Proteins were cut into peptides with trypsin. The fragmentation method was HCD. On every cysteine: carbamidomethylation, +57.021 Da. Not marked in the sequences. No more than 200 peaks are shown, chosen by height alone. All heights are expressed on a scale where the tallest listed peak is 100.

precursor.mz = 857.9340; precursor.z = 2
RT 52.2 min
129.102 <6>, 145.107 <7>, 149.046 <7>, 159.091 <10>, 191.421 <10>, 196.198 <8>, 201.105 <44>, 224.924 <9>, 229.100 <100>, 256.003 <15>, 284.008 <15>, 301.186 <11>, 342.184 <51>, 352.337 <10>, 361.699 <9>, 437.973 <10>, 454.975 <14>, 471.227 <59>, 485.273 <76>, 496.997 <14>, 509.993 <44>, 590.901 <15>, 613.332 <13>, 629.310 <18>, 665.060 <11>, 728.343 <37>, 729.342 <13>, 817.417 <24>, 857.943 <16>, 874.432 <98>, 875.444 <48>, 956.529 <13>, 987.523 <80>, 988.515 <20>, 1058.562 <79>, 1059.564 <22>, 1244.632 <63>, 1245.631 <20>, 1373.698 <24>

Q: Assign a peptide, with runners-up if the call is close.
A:
  PMIEWALGGFQPSGPK - 99%

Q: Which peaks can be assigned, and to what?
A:
301.19 → y3
485.27 → y5
613.33 → y6
817.42 → y8
874.43 → y9
987.52 → y10
1058.56 → y11
1244.63 → y12
229.10 → b2
342.18 → b3
471.23 → b4
728.34 → b6
129.10 → y1-H2O
201.11 → a2
159.09 → immonium W
729.34 → b6 13C
1059.56 → y11 13C
1245.63 → y12 13C

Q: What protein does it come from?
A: DNA (cytosine-5)-methyltransferase 3A (DNMT3A, Q9Y6K1), residues 405 to 420.

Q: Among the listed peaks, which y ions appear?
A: y3, y5, y6, y8, y9, y10, y11 and y12.

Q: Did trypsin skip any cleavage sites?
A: There are none.